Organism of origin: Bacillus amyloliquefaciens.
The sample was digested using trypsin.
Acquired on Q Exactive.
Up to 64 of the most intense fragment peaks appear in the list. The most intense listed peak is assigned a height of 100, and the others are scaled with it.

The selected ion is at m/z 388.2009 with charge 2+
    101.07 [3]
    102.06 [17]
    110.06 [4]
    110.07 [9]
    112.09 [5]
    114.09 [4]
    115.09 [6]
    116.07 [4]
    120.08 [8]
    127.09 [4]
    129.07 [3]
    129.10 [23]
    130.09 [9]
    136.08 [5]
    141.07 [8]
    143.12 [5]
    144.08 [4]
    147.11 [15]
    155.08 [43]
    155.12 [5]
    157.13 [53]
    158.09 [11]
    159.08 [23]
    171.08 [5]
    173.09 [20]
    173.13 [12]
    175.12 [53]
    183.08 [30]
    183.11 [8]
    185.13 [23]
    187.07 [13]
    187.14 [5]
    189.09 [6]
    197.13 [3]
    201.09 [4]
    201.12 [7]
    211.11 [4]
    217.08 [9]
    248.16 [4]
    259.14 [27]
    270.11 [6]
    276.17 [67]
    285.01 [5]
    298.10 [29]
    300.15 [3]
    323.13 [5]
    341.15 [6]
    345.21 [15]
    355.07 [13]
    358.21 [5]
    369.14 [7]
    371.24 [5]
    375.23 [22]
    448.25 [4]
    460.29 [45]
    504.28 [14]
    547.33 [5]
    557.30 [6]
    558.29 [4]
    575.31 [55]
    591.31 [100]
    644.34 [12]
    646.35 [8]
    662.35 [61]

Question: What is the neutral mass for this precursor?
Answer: Computed: 774.387 Da. Method: (m/z − 1.00728) × 2.

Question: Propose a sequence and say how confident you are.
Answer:
- EADALTR (confidence 0.99)

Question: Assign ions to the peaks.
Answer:
m/z 276.17: y2
m/z 575.31: y5
m/z 175.12: y1
m/z 460.29: y4
m/z 183.08: b2-H2O
m/z 298.10: b3-H2O
m/z 259.14: y2-NH3
m/z 173.09: a2
m/z 102.06: a1
m/z 158.09: y1-NH3
m/z 646.35: y6
m/z 369.14: b4-H2O
m/z 557.30: y5-H2O
m/z 112.09: immonium R-NH3
m/z 371.24: y3-H2O
m/z 201.09: b2
m/z 300.15: internal DAL